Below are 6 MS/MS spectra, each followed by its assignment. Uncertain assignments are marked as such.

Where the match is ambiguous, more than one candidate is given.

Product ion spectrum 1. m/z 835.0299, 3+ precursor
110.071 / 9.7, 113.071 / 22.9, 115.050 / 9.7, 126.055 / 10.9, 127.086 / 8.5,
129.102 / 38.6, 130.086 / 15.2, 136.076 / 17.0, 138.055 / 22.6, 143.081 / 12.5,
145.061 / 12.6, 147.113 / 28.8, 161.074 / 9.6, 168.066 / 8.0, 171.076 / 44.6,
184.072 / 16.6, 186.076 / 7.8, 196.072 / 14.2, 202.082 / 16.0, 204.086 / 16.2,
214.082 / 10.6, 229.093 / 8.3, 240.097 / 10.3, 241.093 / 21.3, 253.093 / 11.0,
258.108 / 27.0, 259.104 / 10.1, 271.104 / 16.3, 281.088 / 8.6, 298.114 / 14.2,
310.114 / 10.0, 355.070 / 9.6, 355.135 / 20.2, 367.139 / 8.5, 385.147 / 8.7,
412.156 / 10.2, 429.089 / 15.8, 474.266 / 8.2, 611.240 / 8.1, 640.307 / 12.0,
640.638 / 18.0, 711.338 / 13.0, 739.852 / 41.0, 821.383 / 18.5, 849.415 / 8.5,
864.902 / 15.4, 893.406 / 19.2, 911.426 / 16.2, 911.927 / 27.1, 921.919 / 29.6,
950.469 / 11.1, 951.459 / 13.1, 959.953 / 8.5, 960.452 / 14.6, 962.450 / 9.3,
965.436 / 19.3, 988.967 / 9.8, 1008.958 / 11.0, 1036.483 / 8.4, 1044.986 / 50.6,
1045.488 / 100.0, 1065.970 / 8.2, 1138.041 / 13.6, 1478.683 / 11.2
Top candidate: GGSGGGGGSSGGSYGGSSGGGR(+14.02)GGSSSGGGGVK, 35%
Neutral mass: 2502.068 Da
Assignments:
110.071 / 9.7 none, 113.071 / 22.9 none, 115.050 / 9.7 b2, 126.055 / 10.9 none, 127.086 / 8.5 none,
129.102 / 38.6 y1-18, 130.086 / 15.2 y1-17, 136.076 / 17.0 imm. Y, 138.055 / 22.6 none, 143.081 / 12.5 none,
145.061 / 12.6 none, 147.113 / 28.8 y1, 161.074 / 9.6 none, 168.066 / 8.0 none, 171.076 / 44.6 none,
184.072 / 16.6 b3-18, 186.076 / 7.8 none, 196.072 / 14.2 none, 202.082 / 16.0 b3, 204.086 / 16.2 none,
214.082 / 10.6 none, 229.093 / 8.3 internal GGGG, 240.097 / 10.3 none, 241.093 / 21.3 b4-18, 253.093 / 11.0 none,
258.108 / 27.0 none, 259.104 / 10.1 b4, 271.104 / 16.3 none, 281.088 / 8.6 none, 298.114 / 14.2 b5-18,
310.114 / 10.0 none, 355.070 / 9.6 none, 355.135 / 20.2 b6-18, 367.139 / 8.5 none, 385.147 / 8.7 none,
412.156 / 10.2 b7-18, 429.089 / 15.8 none, 474.266 / 8.2 y6, 611.240 / 8.1 none, 640.307 / 12.0 none,
640.638 / 18.0 none, 711.338 / 13.0 y18^2+, 739.852 / 41.0 y19^2+, 821.383 / 18.5 y20^2+, 849.415 / 8.5 y11,
864.902 / 15.4 y21^2+, 893.406 / 19.2 y22^2+, 911.426 / 16.2 none, 911.927 / 27.1 none, 921.919 / 29.6 y23^2+,
950.469 / 11.1 none, 951.459 / 13.1 none, 959.953 / 8.5 none, 960.452 / 14.6 none, 962.450 / 9.3 none,
965.436 / 19.3 y24^2+, 988.967 / 9.8 none, 1008.958 / 11.0 y25^2+, 1036.483 / 8.4 none, 1044.986 / 50.6 none,
1045.488 / 100.0 none, 1065.970 / 8.2 y27^2+, 1138.041 / 13.6 none, 1478.683 / 11.2 y19

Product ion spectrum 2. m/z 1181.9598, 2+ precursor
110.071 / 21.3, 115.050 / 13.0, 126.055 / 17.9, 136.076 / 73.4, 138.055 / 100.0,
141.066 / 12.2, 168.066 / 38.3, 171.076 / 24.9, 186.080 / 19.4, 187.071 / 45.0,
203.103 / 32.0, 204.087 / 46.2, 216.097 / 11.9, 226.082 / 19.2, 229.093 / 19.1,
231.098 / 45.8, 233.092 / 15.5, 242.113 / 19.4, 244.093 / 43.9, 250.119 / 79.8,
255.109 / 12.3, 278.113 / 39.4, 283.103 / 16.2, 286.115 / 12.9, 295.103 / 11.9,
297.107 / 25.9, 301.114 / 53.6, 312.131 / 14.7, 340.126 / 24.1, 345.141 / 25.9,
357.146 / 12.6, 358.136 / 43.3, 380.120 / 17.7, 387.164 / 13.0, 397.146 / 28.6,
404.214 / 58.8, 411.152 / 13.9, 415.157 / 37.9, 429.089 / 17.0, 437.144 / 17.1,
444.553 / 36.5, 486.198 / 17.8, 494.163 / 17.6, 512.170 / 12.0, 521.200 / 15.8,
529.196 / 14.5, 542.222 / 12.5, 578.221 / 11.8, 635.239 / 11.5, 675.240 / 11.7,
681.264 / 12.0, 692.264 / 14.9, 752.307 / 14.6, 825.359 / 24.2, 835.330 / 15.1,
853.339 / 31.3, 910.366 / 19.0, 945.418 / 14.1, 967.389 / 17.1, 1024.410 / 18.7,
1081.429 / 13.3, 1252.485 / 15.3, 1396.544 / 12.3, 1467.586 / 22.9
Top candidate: TENAGDQHGGGGGGGSGAAGGGGGENYD, 90%
Monoisotopic mass: 2361.9079 Da | Mass error: -1.2 ppm | Bond coverage: 12 of 27 | Neutral mass: 2361.905 Da | Specificity: one end was not made by the enzyme
Assignments:
110.071 / 21.3 imm. H, 115.050 / 13.0 none, 126.055 / 17.9 none, 136.076 / 73.4 imm. Y, 138.055 / 100.0 none,
141.066 / 12.2 none, 168.066 / 38.3 none, 171.076 / 24.9 none, 186.080 / 19.4 none, 187.071 / 45.0 none,
203.103 / 32.0 a2, 204.087 / 46.2 none, 216.097 / 11.9 internal SGA, 226.082 / 19.2 none, 229.093 / 19.1 internal GGGG,
231.098 / 45.8 b2, 233.092 / 15.5 none, 242.113 / 19.4 none, 244.093 / 43.9 internal AGD, 250.119 / 79.8 none,
255.109 / 12.3 none, 278.113 / 39.4 none, 283.103 / 16.2 none, 286.115 / 12.9 none, 295.103 / 11.9 none,
297.107 / 25.9 y2, 301.114 / 53.6 internal GDQ, 312.131 / 14.7 none, 340.126 / 24.1 none, 345.141 / 25.9 b3,
357.146 / 12.6 none, 358.136 / 43.3 internal NAGD, 380.120 / 17.7 none, 387.164 / 13.0 none, 397.146 / 28.6 none,
404.214 / 58.8 none, 411.152 / 13.9 y3, 415.157 / 37.9 none, 429.089 / 17.0 none, 437.144 / 17.1 none,
444.553 / 36.5 none, 486.198 / 17.8 none, 494.163 / 17.6 none, 512.170 / 12.0 none, 521.200 / 15.8 none,
529.196 / 14.5 none, 542.222 / 12.5 none, 578.221 / 11.8 none, 635.239 / 11.5 none, 675.240 / 11.7 none,
681.264 / 12.0 none, 692.264 / 14.9 none, 752.307 / 14.6 none, 825.359 / 24.2 none, 835.330 / 15.1 b8-18,
853.339 / 31.3 b8, 910.366 / 19.0 b9, 945.418 / 14.1 none, 967.389 / 17.1 b10, 1024.410 / 18.7 b11,
1081.429 / 13.3 b12, 1252.485 / 15.3 b15, 1396.544 / 12.3 b17, 1467.586 / 22.9 b18

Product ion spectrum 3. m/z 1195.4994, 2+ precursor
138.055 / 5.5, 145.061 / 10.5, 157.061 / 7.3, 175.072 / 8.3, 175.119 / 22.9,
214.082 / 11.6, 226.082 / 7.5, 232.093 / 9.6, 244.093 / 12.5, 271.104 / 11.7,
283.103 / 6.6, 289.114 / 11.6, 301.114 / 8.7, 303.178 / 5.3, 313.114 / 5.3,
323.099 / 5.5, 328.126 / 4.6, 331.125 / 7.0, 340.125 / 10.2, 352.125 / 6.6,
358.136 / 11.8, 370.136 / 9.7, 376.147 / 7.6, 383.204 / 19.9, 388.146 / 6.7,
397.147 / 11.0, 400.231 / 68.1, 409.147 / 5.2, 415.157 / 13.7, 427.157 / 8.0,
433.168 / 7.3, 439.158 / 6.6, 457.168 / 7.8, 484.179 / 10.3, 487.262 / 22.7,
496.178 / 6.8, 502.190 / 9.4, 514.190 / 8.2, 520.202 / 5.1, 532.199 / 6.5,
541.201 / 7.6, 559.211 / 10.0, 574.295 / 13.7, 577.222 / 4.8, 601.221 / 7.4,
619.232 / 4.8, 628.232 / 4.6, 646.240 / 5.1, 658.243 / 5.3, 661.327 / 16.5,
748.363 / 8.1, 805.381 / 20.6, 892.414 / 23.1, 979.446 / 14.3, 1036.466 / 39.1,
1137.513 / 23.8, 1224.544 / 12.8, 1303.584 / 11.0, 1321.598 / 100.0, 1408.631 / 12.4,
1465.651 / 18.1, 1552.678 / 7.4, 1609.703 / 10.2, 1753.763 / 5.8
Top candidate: SSSSGSGSGSGSGSPSTGSSGSSSSPGAR, 99%
Monoisotopic mass: 2388.9862 Da | Mass error: -0.8 ppm | Bond coverage: 20 of 28 | Neutral mass: 2388.984 Da | Specificity: one end was not made by the enzyme
Assignments:
138.055 / 5.5 none, 145.061 / 10.5 internal SG, 157.061 / 7.3 b2-18, 175.072 / 8.3 b2, 175.119 / 22.9 y1,
214.082 / 11.6 internal SSG-18, 226.082 / 7.5 none, 232.093 / 9.6 internal SSG, 244.093 / 12.5 b3-18, 271.104 / 11.7 none,
283.103 / 6.6 none, 289.114 / 11.6 internal SGSG, 301.114 / 8.7 none, 303.178 / 5.3 y3, 313.114 / 5.3 none,
323.099 / 5.5 none, 328.126 / 4.6 none, 331.125 / 7.0 b4-18, 340.125 / 10.2 none, 352.125 / 6.6 none,
358.136 / 11.8 none, 370.136 / 9.7 none, 376.147 / 7.6 none, 383.204 / 19.9 y4-17, 388.146 / 6.7 b5-18,
397.147 / 11.0 none, 400.231 / 68.1 y4, 409.147 / 5.2 none, 415.157 / 13.7 none, 427.157 / 8.0 none,
433.168 / 7.3 none, 439.158 / 6.6 none, 457.168 / 7.8 none, 484.179 / 10.3 none, 487.262 / 22.7 y5,
496.178 / 6.8 none, 502.190 / 9.4 none, 514.190 / 8.2 none, 520.202 / 5.1 none, 532.199 / 6.5 b7-18,
541.201 / 7.6 none, 559.211 / 10.0 none, 574.295 / 13.7 y6, 577.222 / 4.8 none, 601.221 / 7.4 none,
619.232 / 4.8 b8-18, 628.232 / 4.6 none, 646.240 / 5.1 none, 658.243 / 5.3 none, 661.327 / 16.5 y7,
748.363 / 8.1 y8, 805.381 / 20.6 y9, 892.414 / 23.1 y10, 979.446 / 14.3 y11, 1036.466 / 39.1 y12,
1137.513 / 23.8 y13, 1224.544 / 12.8 y14, 1303.584 / 11.0 y15-18, 1321.598 / 100.0 y15, 1408.631 / 12.4 y16,
1465.651 / 18.1 y17, 1552.678 / 7.4 y18, 1609.703 / 10.2 y19, 1753.763 / 5.8 y21

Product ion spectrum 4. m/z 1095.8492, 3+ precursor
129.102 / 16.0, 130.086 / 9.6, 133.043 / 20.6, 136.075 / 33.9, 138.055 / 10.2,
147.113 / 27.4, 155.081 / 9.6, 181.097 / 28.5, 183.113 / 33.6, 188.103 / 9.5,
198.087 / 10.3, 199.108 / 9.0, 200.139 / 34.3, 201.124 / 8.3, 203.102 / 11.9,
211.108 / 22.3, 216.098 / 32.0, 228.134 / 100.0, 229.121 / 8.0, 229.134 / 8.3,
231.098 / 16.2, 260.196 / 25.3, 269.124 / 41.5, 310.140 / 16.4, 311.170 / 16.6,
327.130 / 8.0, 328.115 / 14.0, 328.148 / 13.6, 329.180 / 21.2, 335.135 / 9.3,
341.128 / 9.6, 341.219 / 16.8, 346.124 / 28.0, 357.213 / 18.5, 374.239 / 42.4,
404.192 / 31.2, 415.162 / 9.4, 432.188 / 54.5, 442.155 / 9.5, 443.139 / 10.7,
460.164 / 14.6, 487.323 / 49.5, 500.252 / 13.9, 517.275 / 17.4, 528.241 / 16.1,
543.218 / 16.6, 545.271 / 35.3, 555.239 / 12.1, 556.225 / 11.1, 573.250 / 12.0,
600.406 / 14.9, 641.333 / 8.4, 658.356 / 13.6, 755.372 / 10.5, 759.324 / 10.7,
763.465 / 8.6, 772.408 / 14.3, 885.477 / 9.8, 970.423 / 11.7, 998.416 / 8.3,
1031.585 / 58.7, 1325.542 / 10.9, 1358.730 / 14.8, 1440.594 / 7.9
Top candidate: INTEDLEDGTC(+57.02)RVTYC(+57.02)PTEPGNYIINIK, 90%
Monoisotopic mass: 3284.5329 Da | Mass error: -2.2 ppm | Bond coverage: 11 of 27 | Neutral mass: 3284.526 Da | Specificity: one end was not made by the enzyme
Assignments:
129.102 / 16.0 y1-18, 130.086 / 9.6 y1-17, 133.043 / 20.6 imm. C(cam), 136.075 / 33.9 imm. Y, 138.055 / 10.2 none,
147.113 / 27.4 y1, 155.081 / 9.6 internal PG, 181.097 / 28.5 internal PT-18, 183.113 / 33.6 internal VT-18, 188.103 / 9.5 internal NT-28,
198.087 / 10.3 internal NT-18, 199.108 / 9.0 internal PT, 200.139 / 34.3 a2, 201.124 / 8.3 internal VT, 203.102 / 11.9 internal TE-28,
211.108 / 22.3 b2-17, 216.098 / 32.0 internal NT, 228.134 / 100.0 b2, 229.121 / 8.0 none, 229.134 / 8.3 none,
231.098 / 16.2 internal TE, 260.196 / 25.3 y2, 269.124 / 41.5 internal PGN, 310.140 / 16.4 internal PTE-18, 311.170 / 16.6 b3-18,
327.130 / 8.0 none, 328.115 / 14.0 internal TED-18, 328.148 / 13.6 internal PTE, 329.180 / 21.2 b3, 335.135 / 9.3 internal GNY,
341.128 / 9.6 none, 341.219 / 16.8 internal IIN, 346.124 / 28.0 internal TED, 357.213 / 18.5 y3-17, 374.239 / 42.4 y3,
404.192 / 31.2 none, 415.162 / 9.4 none, 432.188 / 54.5 internal PGNY, 442.155 / 9.5 none, 443.139 / 10.7 none,
460.164 / 14.6 internal NTED, 487.323 / 49.5 y4, 500.252 / 13.9 none, 517.275 / 17.4 none, 528.241 / 16.1 none,
543.218 / 16.6 none, 545.271 / 35.3 internal PGNYI, 555.239 / 12.1 b5-18, 556.225 / 11.1 b5-17, 573.250 / 12.0 b5,
600.406 / 14.9 y5, 641.333 / 8.4 none, 658.356 / 13.6 internal PGNYII, 755.372 / 10.5 none, 759.324 / 10.7 none,
763.465 / 8.6 y6, 772.408 / 14.3 none, 885.477 / 9.8 none, 970.423 / 11.7 none, 998.416 / 8.3 none,
1031.585 / 58.7 y9, 1325.542 / 10.9 none, 1358.730 / 14.8 y12, 1440.594 / 7.9 none

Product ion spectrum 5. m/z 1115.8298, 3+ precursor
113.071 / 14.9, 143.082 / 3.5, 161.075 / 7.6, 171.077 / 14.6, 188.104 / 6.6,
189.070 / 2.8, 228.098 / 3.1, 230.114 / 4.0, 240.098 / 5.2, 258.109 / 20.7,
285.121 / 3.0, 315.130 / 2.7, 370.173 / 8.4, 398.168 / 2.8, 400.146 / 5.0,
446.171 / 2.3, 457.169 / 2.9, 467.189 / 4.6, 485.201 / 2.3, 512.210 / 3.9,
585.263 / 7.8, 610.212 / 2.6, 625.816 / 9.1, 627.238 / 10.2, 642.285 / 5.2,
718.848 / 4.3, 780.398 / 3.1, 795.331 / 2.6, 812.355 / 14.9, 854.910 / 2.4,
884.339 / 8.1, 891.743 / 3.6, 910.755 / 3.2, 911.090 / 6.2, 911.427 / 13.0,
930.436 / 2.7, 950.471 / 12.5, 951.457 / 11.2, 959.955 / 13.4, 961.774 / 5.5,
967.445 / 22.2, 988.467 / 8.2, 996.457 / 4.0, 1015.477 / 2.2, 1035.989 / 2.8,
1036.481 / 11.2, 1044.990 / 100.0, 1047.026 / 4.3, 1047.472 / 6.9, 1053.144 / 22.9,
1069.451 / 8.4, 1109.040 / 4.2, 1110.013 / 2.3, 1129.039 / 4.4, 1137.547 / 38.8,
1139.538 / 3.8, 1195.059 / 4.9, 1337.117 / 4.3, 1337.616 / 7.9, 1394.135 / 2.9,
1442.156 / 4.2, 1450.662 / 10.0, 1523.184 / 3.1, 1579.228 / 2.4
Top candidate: GMP(+15.99)GSP(+15.99)GGP(+15.99)GNDGKP(+15.99)GPP(+15.99)GSQGESGRP(+15.99)GPP(+15.99)GPSGPR, 40%
Neutral mass: 3344.468 Da
Assignments:
113.071 / 14.9 none, 143.082 / 3.5 internal P(+15.99)G-28, 161.075 / 7.6 a2, 171.077 / 14.6 internal P(+15.99)G, 188.104 / 6.6 none,
189.070 / 2.8 b2, 228.098 / 3.1 internal P(+15.99)GG, 230.114 / 4.0 none, 240.098 / 5.2 internal P(+15.99)GS-18, 258.109 / 20.7 internal P(+15.99)GS,
285.121 / 3.0 internal P(+15.99)GN, 315.130 / 2.7 internal QGE, 370.173 / 8.4 none, 398.168 / 2.8 internal P(+15.99)GGP(+15.99)G, 400.146 / 5.0 internal P(+15.99)GND,
446.171 / 2.3 b5, 457.169 / 2.9 internal P(+15.99)GNDG, 467.189 / 4.6 none, 485.201 / 2.3 internal P(+15.99)GSP(+15.99)GG, 512.210 / 3.9 internal P(+15.99)GGP(+15.99)GN,
585.263 / 7.8 internal P(+15.99)GNDGK, 610.212 / 2.6 none, 625.816 / 9.1 y13^2+, 627.238 / 10.2 none, 642.285 / 5.2 none,
718.848 / 4.3 y15^2+, 780.398 / 3.1 y8, 795.331 / 2.6 none, 812.355 / 14.9 none, 854.910 / 2.4 y18^2+,
884.339 / 8.1 none, 891.743 / 3.6 none, 910.755 / 3.2 none, 911.090 / 6.2 none, 911.427 / 13.0 y19^2+,
930.436 / 2.7 none, 950.471 / 12.5 y10, 951.457 / 11.2 none, 959.955 / 13.4 y20^2+, 961.774 / 5.5 none,
967.445 / 22.2 none, 988.467 / 8.2 y21^2+, 996.457 / 4.0 none, 1015.477 / 2.2 none, 1035.989 / 2.8 y22-18^2+,
1036.481 / 11.2 y22-17^2+, 1044.990 / 100.0 y22^2+, 1047.026 / 4.3 none, 1047.472 / 6.9 none, 1053.144 / 22.9 y34^3+,
1069.451 / 8.4 none, 1109.040 / 4.2 y23^2+, 1110.013 / 2.3 none, 1129.039 / 4.4 y24-17^2+, 1137.547 / 38.8 y24^2+,
1139.538 / 3.8 none, 1195.059 / 4.9 y25^2+, 1337.117 / 4.3 y28^2+, 1337.616 / 7.9 y28^2+ iso1, 1394.135 / 2.9 y30^2+,
1442.156 / 4.2 y31-17^2+, 1450.662 / 10.0 y31^2+, 1523.184 / 3.1 none, 1579.228 / 2.4 y34^2+

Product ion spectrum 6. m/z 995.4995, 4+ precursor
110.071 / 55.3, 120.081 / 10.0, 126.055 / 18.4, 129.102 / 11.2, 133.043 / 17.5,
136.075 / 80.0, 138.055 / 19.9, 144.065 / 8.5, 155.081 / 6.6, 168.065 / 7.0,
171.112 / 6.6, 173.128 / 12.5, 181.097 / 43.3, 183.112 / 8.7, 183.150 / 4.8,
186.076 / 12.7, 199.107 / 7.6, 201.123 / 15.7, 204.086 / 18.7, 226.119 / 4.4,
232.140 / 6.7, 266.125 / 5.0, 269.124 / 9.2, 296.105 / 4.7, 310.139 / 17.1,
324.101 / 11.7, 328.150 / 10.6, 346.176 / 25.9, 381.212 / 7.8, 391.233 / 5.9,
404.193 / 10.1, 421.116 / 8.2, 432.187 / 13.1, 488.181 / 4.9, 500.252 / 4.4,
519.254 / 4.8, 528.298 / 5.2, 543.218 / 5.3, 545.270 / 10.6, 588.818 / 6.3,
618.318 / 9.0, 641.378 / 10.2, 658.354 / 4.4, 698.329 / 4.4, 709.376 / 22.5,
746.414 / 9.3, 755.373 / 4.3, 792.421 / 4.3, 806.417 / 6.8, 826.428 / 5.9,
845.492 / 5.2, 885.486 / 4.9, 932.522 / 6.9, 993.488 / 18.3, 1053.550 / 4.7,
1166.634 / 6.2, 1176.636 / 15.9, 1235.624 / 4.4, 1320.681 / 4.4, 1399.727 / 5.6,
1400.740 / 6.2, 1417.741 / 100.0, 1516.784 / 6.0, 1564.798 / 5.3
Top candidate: VTYC(+57.02)PTEPGNYIINIKFADQHVPGSPFSVKVTGEGR isolated at M+1, 35% / VTYC(+57.02)PTEPGN(+0.98)YIINIKFADQHVPGSPFSVKVTGEGR, 35% / VTYC(+57.02)PTEPGNYIIN(+0.98)IKFADQHVPGSPFSVKVTGEGR, 15%
Neutral mass: 3977.969 Da (M+1 peak)
Assignments (top candidate):
110.071 / 55.3 imm. H, 120.081 / 10.0 imm. F, 126.055 / 18.4 none, 129.102 / 11.2 none, 133.043 / 17.5 imm. C(cam),
136.075 / 80.0 imm. Y, 138.055 / 19.9 none, 144.065 / 8.5 none, 155.081 / 6.6 internal PG, 168.065 / 7.0 none,
171.112 / 6.6 internal PT-28, 173.128 / 12.5 a2, 181.097 / 43.3 y3^2+, 183.112 / 8.7 b2-18, 183.150 / 4.8 none,
186.076 / 12.7 none, 199.107 / 7.6 internal PT, 201.123 / 15.7 b2, 204.086 / 18.7 none, 226.119 / 4.4 none,
232.140 / 6.7 y2, 266.125 / 5.0 internal QH, 269.124 / 9.2 internal PGN, 296.105 / 4.7 internal YC(+57.02)-28, 310.139 / 17.1 internal PTE-18,
324.101 / 11.7 internal YC(+57.02), 328.150 / 10.6 internal PTE, 346.176 / 25.9 b3-18, 381.212 / 7.8 none, 391.233 / 5.9 none,
404.193 / 10.1 none, 421.116 / 8.2 none, 432.187 / 13.1 internal PGNY, 488.181 / 4.9 internal C(+57.02)PTE, 500.252 / 4.4 none,
519.254 / 4.8 y5, 528.298 / 5.2 none, 543.218 / 5.3 none, 545.270 / 10.6 internal PGNYI, 588.818 / 6.3 y11^2+,
618.318 / 9.0 y6, 641.378 / 10.2 none, 658.354 / 4.4 internal PGNYII, 698.329 / 4.4 none, 709.376 / 22.5 y14^2+,
746.414 / 9.3 y7, 755.373 / 4.3 none, 792.421 / 4.3 none, 806.417 / 6.8 none, 826.428 / 5.9 none,
845.492 / 5.2 y8, 885.486 / 4.9 none, 932.522 / 6.9 y9, 993.488 / 18.3 none, 1053.550 / 4.7 none,
1166.634 / 6.2 none, 1176.636 / 15.9 y11, 1235.624 / 4.4 y23^2+, 1320.681 / 4.4 y13, 1399.727 / 5.6 y14-18,
1400.740 / 6.2 y14-17, 1417.741 / 100.0 y14, 1516.784 / 6.0 y15, 1564.798 / 5.3 none

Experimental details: This one is from Mus musculus. The peptides come from proteins digested with trypsin. Mass spectrometer used: LTQ Orbitrap Velos.